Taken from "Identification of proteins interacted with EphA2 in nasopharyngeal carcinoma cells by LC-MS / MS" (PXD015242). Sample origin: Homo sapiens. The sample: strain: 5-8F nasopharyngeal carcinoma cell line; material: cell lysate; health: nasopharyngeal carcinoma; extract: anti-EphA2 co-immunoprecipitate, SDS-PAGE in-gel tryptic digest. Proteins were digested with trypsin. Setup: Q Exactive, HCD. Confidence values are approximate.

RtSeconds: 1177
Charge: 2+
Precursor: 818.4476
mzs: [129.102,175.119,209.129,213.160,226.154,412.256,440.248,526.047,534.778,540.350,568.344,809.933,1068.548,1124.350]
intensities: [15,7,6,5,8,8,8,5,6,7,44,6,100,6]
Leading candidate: KPSVGVPPPASPSYPR
How sure: fairly high, 90%
PTMs: none
Monoisotopic mass: 1634.8780 Da
Error: +1.6 ppm
Matched intensity: 87%
Bond coverage: 4 of 15
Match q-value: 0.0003
Protein match: NHS-like protein 3 (NHSL3, Q9P206)
Species: Homo sapiens
Observed mass: 1634.881 Da
Stretches of unproven order: K1-P2, S3-V4, G5-V6, P7-P15
Peaks accounted for: 1068.548 y10; 568.344 b6; 440.248 PSVGV internal; 226.154 b2; 412.256 b4; 175.119 y1; 540.350 a6; 209.129 b2-NH3; 534.778 y10++; 809.933 precursor-NH3++